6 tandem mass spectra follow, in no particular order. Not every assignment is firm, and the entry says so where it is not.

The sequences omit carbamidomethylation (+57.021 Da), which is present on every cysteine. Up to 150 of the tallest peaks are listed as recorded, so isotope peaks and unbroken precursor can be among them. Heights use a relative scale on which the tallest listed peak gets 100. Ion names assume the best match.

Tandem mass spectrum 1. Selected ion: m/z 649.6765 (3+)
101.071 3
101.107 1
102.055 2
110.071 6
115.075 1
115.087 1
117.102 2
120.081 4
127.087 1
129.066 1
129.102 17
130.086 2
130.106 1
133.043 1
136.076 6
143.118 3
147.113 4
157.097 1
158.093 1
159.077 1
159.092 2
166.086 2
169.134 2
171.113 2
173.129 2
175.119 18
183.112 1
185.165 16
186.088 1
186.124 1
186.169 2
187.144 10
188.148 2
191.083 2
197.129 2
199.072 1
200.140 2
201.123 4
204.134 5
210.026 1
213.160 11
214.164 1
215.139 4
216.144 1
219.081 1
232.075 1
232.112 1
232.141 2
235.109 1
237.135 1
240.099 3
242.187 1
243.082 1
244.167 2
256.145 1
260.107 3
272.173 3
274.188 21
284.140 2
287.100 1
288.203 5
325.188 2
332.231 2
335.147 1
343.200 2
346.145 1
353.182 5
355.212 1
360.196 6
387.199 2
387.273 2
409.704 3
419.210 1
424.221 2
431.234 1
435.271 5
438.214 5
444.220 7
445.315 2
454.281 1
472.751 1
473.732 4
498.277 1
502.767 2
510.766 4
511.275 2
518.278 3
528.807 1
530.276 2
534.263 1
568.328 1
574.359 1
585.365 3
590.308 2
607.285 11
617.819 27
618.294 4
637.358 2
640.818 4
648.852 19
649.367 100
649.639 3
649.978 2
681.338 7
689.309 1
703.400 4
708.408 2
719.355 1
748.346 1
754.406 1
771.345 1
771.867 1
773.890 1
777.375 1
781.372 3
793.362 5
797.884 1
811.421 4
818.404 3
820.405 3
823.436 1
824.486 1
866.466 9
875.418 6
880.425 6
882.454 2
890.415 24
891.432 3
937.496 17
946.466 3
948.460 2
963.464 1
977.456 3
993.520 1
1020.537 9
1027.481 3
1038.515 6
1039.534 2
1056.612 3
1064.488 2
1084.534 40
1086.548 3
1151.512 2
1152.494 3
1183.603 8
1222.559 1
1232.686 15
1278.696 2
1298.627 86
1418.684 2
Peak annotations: {"175.119": "y1 +R", "387.199": "y3 +PD", "444.220": "y4 +G", "607.285": "y5 +Y", "793.362": "y6 +W", "890.415": "y7 +P", "977.456": "y8 +S", "1064.488": "y9 +S", "1151.512": "y10 +S", "1222.559": "y11 +A", "1418.684": "y13 +PV", "773.890": "y14²⁺ +K", "1056.612": "b11", "528.807": "b11²⁺", "158.093": "y1-NH3", "568.328": "b12-H2O²⁺", "101.107": "a1", "136.076": "imm Y", "159.092": "imm W"}
Rank 1: KTVAKPVASSSPWYGPDR selected as M+1
Confidence: very high
Intensity explained: 12%

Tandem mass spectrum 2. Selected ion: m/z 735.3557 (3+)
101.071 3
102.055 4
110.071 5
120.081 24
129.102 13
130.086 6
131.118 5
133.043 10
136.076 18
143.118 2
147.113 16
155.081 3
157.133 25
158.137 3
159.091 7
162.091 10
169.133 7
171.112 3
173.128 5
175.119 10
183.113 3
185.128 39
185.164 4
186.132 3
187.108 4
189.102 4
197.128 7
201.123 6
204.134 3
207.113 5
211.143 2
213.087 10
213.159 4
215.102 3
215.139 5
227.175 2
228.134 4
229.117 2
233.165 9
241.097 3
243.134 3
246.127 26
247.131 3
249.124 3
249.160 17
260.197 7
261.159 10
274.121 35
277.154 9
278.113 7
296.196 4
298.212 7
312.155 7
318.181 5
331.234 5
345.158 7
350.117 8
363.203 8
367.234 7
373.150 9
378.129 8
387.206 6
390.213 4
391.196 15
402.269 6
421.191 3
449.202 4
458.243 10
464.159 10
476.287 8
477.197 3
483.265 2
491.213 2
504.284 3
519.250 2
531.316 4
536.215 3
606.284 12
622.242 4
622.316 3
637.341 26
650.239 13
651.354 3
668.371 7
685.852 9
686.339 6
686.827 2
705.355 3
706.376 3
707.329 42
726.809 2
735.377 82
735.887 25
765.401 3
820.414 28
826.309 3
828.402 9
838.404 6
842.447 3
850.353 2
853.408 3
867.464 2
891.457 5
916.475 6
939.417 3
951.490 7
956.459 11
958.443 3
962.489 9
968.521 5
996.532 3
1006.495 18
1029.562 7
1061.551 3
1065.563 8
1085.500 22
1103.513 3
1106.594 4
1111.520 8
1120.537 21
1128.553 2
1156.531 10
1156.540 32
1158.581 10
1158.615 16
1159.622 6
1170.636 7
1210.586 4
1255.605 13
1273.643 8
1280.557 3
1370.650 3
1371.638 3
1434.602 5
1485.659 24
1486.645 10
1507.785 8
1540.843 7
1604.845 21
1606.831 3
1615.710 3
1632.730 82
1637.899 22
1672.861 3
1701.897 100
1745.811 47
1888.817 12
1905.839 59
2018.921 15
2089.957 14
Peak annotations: {"147.113": "y1 +K", "260.197": "y2 +L", "331.234": "y3 +A", "402.269": "y4 +A", "531.316": "y5 +E", "668.371": "y6 +H", "828.402": "y7 +C", "956.459": "y8 +Q", "1085.500": "y9 +E", "1156.540": "y10 +A", "1255.605": "y11 +V", "1485.659": "y13 +DD", "1632.730": "y14 +F", "1745.811": "y15 +I", "1905.839": "y16 +C", "2018.921": "y17 +I", "2089.957": "y18 +A", "185.128": "b2 +IA", "298.212": "b3 +I", "458.243": "b4 +C", "129.102": "y1-H2O", "130.086": "y1-NH3", "1615.710": "y14-NH3", "1888.817": "y16-NH3", "157.133": "a2", "345.158": "internal AIC", "378.129": "internal FDD", "387.206": "internal ICI", "421.191": "internal CIF", "477.197": "internal FDDV", "491.213": "internal IFDD", "536.215": "internal CIFD", "101.071": "imm Q", "102.055": "imm E", "110.071": "imm H", "120.081": "imm F", "133.043": "imm C(cam)", "158.137": "a2 isotope", "186.132": "b2 isotope"}
Rank 1: IAICIFDDVAEQCHEAALK selected as M+1
Confidence: very high
Intensity explained: 36%

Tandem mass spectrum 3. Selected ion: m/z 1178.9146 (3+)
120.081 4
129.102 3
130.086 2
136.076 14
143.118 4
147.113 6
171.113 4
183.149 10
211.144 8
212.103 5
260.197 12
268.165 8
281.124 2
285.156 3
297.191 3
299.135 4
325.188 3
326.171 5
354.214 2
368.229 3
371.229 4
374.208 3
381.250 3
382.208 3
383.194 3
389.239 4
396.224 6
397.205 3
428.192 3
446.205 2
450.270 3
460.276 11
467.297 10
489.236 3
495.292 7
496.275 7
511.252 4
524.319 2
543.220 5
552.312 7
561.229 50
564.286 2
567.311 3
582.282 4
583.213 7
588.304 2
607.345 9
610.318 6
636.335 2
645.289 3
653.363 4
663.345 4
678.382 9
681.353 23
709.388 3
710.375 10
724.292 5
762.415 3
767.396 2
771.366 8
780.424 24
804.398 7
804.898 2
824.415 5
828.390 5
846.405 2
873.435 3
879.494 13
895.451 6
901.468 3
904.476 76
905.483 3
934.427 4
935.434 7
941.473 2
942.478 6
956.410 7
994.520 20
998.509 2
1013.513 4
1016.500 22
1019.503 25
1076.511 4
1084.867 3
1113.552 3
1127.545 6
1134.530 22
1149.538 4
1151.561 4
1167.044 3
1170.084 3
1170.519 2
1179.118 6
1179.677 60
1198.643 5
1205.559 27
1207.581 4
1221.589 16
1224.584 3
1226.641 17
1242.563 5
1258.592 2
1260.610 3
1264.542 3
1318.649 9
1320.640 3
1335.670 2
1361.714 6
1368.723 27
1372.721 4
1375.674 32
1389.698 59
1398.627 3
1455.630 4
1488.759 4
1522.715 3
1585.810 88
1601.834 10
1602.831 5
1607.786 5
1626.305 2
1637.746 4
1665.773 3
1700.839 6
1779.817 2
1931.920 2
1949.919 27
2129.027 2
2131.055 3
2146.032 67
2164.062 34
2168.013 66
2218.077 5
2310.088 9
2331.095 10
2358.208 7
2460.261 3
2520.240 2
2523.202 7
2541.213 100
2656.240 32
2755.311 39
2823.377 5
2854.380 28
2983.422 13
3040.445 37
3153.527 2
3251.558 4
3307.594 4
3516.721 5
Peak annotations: no ion series assigned
Rank 1: no reliable match

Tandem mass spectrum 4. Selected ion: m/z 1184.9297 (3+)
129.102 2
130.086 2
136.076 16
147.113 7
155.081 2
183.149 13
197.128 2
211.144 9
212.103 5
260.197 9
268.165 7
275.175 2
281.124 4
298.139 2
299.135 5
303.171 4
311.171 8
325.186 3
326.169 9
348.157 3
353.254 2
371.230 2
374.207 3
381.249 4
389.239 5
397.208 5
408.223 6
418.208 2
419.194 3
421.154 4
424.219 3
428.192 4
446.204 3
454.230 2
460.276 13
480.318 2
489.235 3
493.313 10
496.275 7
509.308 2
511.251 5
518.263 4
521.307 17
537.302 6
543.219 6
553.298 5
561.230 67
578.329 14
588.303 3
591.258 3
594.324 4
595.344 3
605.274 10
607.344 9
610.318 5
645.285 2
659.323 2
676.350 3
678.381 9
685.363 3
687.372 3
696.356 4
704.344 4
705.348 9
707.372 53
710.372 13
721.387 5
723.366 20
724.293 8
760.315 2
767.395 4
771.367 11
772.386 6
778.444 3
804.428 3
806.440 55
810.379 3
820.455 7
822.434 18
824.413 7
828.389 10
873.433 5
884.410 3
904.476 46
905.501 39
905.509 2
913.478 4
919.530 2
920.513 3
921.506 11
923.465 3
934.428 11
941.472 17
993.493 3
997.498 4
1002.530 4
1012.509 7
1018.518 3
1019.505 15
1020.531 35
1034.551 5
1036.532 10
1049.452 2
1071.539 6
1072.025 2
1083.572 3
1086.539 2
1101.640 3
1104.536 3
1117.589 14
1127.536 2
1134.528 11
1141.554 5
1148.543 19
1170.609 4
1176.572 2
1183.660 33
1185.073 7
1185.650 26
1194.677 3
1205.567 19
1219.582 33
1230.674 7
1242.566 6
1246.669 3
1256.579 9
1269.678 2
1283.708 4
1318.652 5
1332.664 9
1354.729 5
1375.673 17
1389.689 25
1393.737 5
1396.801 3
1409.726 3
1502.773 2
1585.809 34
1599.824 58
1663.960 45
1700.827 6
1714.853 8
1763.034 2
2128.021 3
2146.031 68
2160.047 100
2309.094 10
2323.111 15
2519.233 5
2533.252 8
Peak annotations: {"147.113": "y1 +K", "260.197": "y2 +L", "389.239": "y3 +E", "460.276": "y4 +A", "607.344": "y5 +F", "678.381": "y6 +A", "904.476": "y8 +PE", "1019.505": "y9 +D", "1148.543": "y10 +E", "1219.582": "y11 +A", "1332.664": "y12 +L", "1389.689": "y13 +G", "1502.773": "y14 +L", "1599.824": "y15 +P", "1714.853": "y16 +D", "2160.047": "y21", "2323.111": "y22 +Y", "2533.252": "y24 +PL", "197.128": "b2 +[Delta:H(2)C(2)]-VA", "311.171": "b4 +GG", "408.223": "b5 +P", "521.307": "b6 +L", "578.329": "b7 +G", "707.372": "b8 +E", "806.440": "b9 +V", "905.501": "b10 +V", "1020.531": "b11 +D", "1117.589": "b12 +P", "1230.674": "b13 +L", "1393.737": "b14 +Y", "129.102": "y1-H2O", "130.086": "y1-NH3", "371.230": "y3-H2O", "1002.530": "b11-H2O", "493.313": "a6", "778.444": "a9", "155.081": "internal GP", "183.149": "internal PL-CO", "211.144": "internal PL", "212.103": "internal GGP", "268.165": "internal GPL", "298.139": "internal PEA", "299.135": "internal PGGS", "325.186": "internal GGPL", "326.169": "internal DPL", "348.157": "internal EAF", "374.207": "internal PLY", "381.249": "internal PLGL", "397.208": "internal PLGE", "419.194": "internal EAFA", "446.204": "internal PGGSF", "489.235": "internal DPLY", "496.275": "internal PLGEV", "561.230": "internal PGGSFD", "595.344": "internal PLGEVV", "645.285": "internal PEAFAE", "136.076": "imm Y"}
Rank 1: [Delta:H(2)C(2)]-VAGGPLGEVVDPLYPGGSFDPLGLAEDPEAFAELK
Confidence: high
Intensity explained: 55%

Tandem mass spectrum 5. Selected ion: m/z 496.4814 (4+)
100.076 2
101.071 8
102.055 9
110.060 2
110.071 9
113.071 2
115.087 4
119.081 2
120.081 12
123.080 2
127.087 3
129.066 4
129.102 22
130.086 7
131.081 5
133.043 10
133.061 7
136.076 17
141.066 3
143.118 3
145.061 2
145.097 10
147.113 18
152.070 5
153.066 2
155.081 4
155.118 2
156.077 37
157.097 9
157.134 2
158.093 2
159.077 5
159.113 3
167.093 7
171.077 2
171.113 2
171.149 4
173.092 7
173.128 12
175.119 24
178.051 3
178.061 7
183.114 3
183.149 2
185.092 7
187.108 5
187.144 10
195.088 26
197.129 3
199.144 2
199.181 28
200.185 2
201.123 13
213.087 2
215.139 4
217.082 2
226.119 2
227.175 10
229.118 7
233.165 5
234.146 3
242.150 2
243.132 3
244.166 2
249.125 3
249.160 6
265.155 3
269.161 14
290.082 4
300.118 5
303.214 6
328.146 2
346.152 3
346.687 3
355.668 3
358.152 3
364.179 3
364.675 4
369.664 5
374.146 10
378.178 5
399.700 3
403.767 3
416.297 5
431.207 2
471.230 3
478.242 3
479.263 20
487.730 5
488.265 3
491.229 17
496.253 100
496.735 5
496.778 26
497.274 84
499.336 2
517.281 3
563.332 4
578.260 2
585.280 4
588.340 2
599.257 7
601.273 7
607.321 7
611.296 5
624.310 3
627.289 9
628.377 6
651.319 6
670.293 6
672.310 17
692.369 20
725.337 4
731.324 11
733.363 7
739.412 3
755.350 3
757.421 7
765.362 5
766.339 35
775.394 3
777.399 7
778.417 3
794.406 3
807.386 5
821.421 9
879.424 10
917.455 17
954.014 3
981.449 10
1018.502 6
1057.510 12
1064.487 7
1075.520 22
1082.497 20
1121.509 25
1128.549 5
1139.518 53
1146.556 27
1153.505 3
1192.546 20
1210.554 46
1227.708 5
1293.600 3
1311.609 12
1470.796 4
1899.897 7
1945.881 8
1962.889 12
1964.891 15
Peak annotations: no ion series assigned
Rank 1: unidentified

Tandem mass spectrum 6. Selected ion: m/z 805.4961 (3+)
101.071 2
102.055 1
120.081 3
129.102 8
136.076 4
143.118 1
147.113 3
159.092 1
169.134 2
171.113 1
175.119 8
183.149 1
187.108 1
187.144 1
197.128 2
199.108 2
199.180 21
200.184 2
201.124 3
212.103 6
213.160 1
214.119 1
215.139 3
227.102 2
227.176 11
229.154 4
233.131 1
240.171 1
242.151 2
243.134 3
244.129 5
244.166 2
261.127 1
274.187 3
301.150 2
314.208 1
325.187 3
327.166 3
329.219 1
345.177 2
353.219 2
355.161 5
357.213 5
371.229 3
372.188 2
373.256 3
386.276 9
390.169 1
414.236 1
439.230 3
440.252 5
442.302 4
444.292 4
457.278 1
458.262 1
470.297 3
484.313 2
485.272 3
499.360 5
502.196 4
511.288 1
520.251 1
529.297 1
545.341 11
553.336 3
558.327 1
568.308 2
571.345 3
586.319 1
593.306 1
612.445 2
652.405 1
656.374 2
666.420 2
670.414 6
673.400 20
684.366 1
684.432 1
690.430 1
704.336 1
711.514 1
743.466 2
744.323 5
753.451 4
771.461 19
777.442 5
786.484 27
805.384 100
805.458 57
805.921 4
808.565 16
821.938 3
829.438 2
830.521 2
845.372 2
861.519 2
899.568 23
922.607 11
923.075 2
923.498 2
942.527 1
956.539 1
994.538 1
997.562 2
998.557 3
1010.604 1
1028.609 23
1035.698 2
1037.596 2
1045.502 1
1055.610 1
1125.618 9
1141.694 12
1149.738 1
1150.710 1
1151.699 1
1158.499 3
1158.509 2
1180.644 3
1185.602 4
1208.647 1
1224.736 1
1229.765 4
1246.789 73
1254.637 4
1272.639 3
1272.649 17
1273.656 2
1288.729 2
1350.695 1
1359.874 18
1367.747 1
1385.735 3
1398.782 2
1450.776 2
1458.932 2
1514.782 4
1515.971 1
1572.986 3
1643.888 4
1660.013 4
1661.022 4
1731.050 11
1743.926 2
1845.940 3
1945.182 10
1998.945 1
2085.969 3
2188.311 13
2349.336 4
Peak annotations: {"147.113": "y1 +K", "386.276": "y3 +PK[Methyl]", "499.360": "y4 +L", "612.445": "y5 +L", "711.514": "y6 +V", "808.565": "y7 +P", "922.607": "y8 +N", "1035.698": "y9 +I", "1149.738": "y10 +N", "1246.789": "y11 +P", "1359.874": "y12 +L", "1458.932": "y13 +V", "1515.971": "y14 +G", "1572.986": "y15 +G", "1660.013": "y16 +S", "1731.050": "y17 +A", "1945.182": "y19 +TI", "2188.311": "y22 +SGV", "227.176": "b2 +LL", "314.208": "b3 +S", "371.229": "b4 +G", "470.297": "b5 +V", "571.345": "b6 +T", "684.432": "b7 +I", "956.539": "b11", "1055.610": "b12 +V", "129.102": "y1-H2O", "1229.765": "y11-NH3", "353.219": "b4-H2O", "553.336": "b6-H2O", "666.420": "b7-H2O", "1037.596": "b12-H2O", "199.180": "a2", "442.302": "a5", "214.119": "internal GGV", "244.129": "internal SGV", "301.150": "internal SGGV", "325.187": "internal LPN", "345.177": "internal SGVT", "357.213": "internal LSGV", "439.230": "internal PNIN", "200.184": "a2 isotope", "1661.022": "y16 isotope"}
Rank 1: LLSGVTIASGGVLPNINPVLLPK[Methyl]K
Confidence: high
Intensity explained: 34%

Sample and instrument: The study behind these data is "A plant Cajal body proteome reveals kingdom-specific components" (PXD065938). Sampled organism(s): Nicotiana benthamiana. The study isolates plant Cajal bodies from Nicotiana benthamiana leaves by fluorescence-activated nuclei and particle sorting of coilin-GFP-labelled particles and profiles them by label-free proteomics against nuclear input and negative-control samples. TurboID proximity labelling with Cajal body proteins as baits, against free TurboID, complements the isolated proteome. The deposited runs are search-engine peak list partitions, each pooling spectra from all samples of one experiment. Digestion was done with trypsin. Fragment peaks have been charge-reduced to 1+ wherever their charge could be determined.